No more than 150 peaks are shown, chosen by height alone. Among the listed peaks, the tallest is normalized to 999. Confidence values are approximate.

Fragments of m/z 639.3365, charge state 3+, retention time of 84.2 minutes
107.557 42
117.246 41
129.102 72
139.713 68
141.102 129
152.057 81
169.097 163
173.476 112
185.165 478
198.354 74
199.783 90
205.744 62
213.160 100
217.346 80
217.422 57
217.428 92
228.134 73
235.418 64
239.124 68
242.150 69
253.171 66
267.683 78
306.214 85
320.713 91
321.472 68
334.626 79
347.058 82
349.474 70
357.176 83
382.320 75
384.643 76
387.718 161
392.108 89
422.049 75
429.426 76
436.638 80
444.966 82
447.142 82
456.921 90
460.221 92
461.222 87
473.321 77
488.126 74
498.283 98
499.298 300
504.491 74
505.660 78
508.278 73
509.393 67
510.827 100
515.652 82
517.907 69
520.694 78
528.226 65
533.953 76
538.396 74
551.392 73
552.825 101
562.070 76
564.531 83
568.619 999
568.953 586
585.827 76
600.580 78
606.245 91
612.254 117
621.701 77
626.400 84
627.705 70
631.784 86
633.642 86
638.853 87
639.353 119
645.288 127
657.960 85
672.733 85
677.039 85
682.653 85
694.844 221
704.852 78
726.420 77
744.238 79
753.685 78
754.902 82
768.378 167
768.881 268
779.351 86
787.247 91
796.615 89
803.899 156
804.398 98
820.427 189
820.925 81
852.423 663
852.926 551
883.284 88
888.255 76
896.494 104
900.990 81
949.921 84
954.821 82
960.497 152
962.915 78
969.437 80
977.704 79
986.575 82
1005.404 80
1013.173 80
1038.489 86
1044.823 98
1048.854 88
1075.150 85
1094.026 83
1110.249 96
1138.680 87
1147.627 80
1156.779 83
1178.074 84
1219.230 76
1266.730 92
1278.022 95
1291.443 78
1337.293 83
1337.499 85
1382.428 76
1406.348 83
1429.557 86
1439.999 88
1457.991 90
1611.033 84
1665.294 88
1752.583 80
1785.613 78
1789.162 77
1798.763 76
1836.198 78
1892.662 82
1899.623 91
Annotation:
m/z 499.298: y5
m/z 387.718: y7(2+)
m/z 960.497: y9
m/z 694.844: y13(2+)
m/z 768.378: y14(2+)
m/z 803.899: y15(2+)
m/z 852.423: y16(2+)
m/z 568.619: y16(3+)
m/z 213.160: b2
m/z 896.494: y9-64
m/z 820.427: y16-64(2+)
m/z 185.165: a2
m/z 228.134: internal-GGI
m/z 242.150: internal-AVA
m/z 357.176: internal-AVAD
m/z 645.288: internal-PAFEEA
m/z 568.953: y16(3+) 13C
m/z 768.881: y14(2+) 13C
m/z 804.398: y15(2+) 13C
m/z 820.925: y16-64(2+) 13C
m/z 852.926: y16(2+) 13C
Best candidate: VIPAFEEAVADM[Oxidation]KPGGIR
Assignment confidence: high
Modified residues: oxidation on M12
Formula: C85H138N22O26S
Precursor mass error: +0.2 ppm
Intensity explained: 37%
Cleavages seen: 7 of 17
Protein: peptidylprolyl isomerase (CHLRE_12g534700v5, A0A2K3D521)
Protein positions: 137-154
Protein's organism: Chlamydomonas reinhardtii

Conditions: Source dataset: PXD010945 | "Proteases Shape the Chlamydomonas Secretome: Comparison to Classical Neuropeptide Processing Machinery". Sample organism: Chlamydomonas reinhardtii. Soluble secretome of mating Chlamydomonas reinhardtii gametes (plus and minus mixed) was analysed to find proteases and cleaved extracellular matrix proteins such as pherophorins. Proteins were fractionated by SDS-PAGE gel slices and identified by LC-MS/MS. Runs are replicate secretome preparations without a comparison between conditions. Recorded for this sample: material: soluble secretome of mating gametes; extract: SDS-PAGE gel slice, tryptic digest. Digestion enzyme: trypsin. The experiment used Orbitrap Fusion as its mass spectrometer.